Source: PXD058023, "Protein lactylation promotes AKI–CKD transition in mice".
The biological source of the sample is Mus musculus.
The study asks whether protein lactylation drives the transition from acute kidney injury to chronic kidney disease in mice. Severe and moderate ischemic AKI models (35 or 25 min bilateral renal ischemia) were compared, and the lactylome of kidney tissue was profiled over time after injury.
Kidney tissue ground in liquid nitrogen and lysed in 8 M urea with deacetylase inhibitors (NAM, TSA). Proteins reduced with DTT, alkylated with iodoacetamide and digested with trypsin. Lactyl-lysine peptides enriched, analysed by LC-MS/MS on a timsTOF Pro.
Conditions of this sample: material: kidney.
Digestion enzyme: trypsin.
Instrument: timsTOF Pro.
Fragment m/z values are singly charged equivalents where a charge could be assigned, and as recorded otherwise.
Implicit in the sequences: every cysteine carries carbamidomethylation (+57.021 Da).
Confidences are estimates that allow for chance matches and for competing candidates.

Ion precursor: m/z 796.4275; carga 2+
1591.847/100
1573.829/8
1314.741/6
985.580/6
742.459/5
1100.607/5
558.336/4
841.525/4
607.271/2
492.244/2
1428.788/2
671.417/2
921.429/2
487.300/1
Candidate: YNK[hydroxyisobutyryl]DGSVAIASKPR
Reliability: strong, 90%
Chemical formula: C69H114N20O23
Error: +2.4 ppm
Share of listed intensity explained: 95%
Protein: Succinyl-CoA:3-ketoacid coenzyme A transferase 1, mitochondrial (Oxct1, Q9D0K2)
Location: 174-187
Species: Mus musculus
Observed mass: 1590.840 Da
Labelled peaks:
y4: 487.300
b3: 492.244
y5: 558.336
b4: 607.271
y6: 671.417
y7: 742.459
y8: 841.525
b8: 921.429
y10: 985.580
y11: 1100.607
y12: 1314.741
y13: 1428.788
precursor: 1591.847